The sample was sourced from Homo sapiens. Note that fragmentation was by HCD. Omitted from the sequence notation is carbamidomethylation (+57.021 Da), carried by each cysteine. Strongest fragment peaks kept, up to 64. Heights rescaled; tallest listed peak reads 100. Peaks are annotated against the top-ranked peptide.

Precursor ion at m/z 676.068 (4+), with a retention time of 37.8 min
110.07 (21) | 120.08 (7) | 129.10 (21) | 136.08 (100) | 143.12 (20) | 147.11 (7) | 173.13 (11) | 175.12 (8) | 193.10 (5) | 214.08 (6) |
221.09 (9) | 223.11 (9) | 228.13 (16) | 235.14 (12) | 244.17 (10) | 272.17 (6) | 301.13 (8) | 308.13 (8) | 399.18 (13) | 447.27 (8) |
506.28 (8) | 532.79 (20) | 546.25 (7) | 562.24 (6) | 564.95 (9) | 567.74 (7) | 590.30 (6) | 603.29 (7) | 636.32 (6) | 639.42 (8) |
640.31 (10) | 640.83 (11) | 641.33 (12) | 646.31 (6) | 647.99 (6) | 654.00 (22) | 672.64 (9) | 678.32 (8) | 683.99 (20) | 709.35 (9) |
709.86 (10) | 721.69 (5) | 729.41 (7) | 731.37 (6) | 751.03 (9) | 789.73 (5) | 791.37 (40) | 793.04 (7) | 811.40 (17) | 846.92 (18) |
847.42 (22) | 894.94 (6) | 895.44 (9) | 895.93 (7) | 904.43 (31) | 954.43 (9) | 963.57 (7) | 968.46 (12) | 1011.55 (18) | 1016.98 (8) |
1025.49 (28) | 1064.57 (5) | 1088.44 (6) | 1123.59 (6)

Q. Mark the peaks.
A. y1 +R at 175.12, y2 +P at 272.17, y10 at 1064.57, y10(2+) at 532.79, y11(2+) +N(deam) at 590.30, y12(2+) +T at 640.83, y13(2+) +H at 709.35, y15(2+) +GF at 811.40, y16(2+) +A at 846.92, y16(3+) at 564.95, y17(2+) +D at 904.43, y17(3+) at 603.29, y18(2+) +Q at 968.46, y19(2+) +N at 1025.49, y19(3+) at 683.99, y20(3+) +I at 721.69, b3 +SGY at 308.13, y19-NH3(2+) at 1016.98, int(GY-CO) at 193.10, int(GY) at 221.09, int(IN) at 228.13, H immonium at 110.07, F immonium at 120.08, Y immonium at 136.08, y12(2+) 13C at 641.33, y13(2+) 13C at 709.86, y16(2+) 13C at 847.42

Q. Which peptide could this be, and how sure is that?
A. SGYGSSINQDAGFHTN(deam)GTGHGNLRPR - 99%

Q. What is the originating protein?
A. RNA-binding protein 12B (RBM12B, Q8IXT5), residues 120 to 145.

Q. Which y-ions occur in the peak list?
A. y1, y2, y10, y11, y12, y13, y15, y16, y17, y18, y19 and y20.

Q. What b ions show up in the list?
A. b3.